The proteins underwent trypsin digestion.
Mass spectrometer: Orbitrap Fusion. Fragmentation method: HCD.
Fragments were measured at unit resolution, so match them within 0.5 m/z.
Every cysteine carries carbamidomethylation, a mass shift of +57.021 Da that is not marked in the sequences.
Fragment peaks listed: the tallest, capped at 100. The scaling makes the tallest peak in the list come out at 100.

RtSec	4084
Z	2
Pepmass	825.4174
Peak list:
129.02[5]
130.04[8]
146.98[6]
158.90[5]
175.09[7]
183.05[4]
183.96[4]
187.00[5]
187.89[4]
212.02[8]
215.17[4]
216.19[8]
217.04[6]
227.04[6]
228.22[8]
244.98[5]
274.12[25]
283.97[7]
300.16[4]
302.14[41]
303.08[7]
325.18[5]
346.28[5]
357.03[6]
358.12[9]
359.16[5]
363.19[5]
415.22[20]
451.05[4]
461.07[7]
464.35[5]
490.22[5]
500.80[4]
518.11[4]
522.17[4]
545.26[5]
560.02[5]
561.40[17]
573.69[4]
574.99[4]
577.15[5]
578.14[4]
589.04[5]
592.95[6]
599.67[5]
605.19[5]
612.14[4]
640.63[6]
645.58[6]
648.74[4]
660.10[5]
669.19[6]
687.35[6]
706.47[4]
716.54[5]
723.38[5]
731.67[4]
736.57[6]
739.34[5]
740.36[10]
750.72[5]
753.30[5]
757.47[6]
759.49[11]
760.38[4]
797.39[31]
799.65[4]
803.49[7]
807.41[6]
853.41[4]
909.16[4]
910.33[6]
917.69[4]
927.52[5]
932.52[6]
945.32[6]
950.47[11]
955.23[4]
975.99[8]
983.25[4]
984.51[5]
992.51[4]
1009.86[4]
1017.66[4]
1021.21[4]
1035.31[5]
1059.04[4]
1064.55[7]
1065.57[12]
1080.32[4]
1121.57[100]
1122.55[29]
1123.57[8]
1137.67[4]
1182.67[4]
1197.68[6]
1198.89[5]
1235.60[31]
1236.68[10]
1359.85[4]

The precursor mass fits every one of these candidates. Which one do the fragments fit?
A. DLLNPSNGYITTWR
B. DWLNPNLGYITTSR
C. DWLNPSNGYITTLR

B

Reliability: very high
Assignments: y10 (1121.57), b2 (302.14), y11 (1235.60), y7 (797.39), y10 isotope (1122.55), a2 (274.12), b3 (415.22), y10++ (561.40), y11 isotope (1236.68), b6 or y6 (740.36), y1 (175.09), y4 (464.35), y3 (363.19), b7 (853.41)